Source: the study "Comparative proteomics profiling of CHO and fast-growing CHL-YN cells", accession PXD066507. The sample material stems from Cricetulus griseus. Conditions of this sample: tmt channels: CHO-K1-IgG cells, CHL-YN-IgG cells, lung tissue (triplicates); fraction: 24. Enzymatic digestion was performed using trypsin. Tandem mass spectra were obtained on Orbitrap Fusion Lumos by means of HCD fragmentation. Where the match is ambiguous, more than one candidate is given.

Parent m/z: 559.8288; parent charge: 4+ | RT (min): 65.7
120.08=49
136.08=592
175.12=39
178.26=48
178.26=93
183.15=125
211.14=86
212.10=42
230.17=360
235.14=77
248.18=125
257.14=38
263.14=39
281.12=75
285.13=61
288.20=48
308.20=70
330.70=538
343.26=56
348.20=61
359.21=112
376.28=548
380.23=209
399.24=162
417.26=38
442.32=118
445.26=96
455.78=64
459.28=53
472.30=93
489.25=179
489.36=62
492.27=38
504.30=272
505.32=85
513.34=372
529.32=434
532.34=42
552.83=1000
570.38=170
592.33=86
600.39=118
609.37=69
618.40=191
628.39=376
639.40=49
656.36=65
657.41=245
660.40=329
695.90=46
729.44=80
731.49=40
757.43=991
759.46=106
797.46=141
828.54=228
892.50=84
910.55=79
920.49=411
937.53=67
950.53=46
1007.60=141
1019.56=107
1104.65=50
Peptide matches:
* (tmt)-ELGVEYVLPPLHFHK(tmt) (high, 99%)
Mods: a TMT 6/10/11-plex tag on the N-terminus and a TMT 6/10/11-plex tag on K15; Elemental formula: C102[13C]8H168N22[15N]2O25; Error: +1.8 ppm; Explained intensity: 71%; Cleavages seen: 14 of 14; From protein: Small ribosomal subunit protein uS15m (Mrps15, A0A9J7GMX5); Species: Cricetulus griseus
Matched peaks: 120.08 (imm(F)) | 136.08 (imm(Y)) | 183.15 (LP-CO internal) | 211.14 (LP internal) | 230.17 (cleaved tag) | 235.14 (YV-CO internal) | 257.14 (HF-CO internal) | 263.14 (YV internal) | 285.13 (HF internal) | 308.20 (LPP internal) | 348.20 (PLH internal) | 359.21 (b1) | 376.28 (y1) | 399.24 (y4++) | 445.26 (PPLH internal) | 455.78 (y5++) | 472.30 (b2) | 504.30 (y6++) | 513.34 (y2) | 529.32 (b3) | 552.83 (y7++) | 592.33 (PPLHF internal) | 600.39 (a4) | 609.37 (y8++) | 628.39 (b4) | 660.40 (y3) | 729.44 (a5) | 757.43 (b5) | 797.46 (y4) | 892.50 (a6) | 910.55 (y5) | 920.49 (b6) | 1007.60 (y6) | 1019.56 (b7) | 1104.65 (y7)